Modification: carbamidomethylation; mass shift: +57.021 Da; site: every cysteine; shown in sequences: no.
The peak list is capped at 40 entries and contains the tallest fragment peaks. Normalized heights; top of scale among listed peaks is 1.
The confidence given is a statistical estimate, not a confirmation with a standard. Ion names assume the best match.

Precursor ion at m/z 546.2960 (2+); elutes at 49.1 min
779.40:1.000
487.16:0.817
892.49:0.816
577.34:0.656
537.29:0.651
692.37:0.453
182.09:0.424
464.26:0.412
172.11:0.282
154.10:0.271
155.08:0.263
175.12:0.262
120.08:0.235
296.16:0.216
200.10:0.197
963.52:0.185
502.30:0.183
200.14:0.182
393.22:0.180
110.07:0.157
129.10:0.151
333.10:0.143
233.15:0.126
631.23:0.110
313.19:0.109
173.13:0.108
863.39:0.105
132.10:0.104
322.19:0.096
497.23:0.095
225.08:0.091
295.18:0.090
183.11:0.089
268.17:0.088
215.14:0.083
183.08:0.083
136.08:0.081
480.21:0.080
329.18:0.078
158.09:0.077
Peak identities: 175.12 y1 +R; 322.19 y2 +F; 393.22 y3 +A; 464.26 y4 +A; 577.34 y5 +L; 692.37 y6 +D; 779.40 y7 +S; 892.49 y8 +L; 963.52 y9 +A; 200.10 b2 +QA; 313.19 b3 +L; 158.09 y1-NH3; 182.09 b2-H2O; 183.08 b2-NH3; 295.18 b3-H2O; 296.16 b3-NH3; 497.23 b5-H2O; 172.11 a2; 537.29 prec-H2O++; 120.08 imm(F)
Call: QALSDLAAFR - confident, 99%
PTMs: none
Elemental formula: C48H78N14O15
Precursor neutral mass: 1090.577 Da
Order not fixed by the main ion series: none

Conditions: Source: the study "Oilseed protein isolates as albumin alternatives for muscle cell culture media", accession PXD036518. Experimental condition: organism: Brassica napus; material: rapeseed protein isolate; extract: alkaline extraction, acid precipitation, soluble at pH 7.2, ultrafiltration 3 kDa. Protein cleavage by trypsin. The mass spectrometer used was Orbitrap Exploris 480, with HCD as the fragmentation method.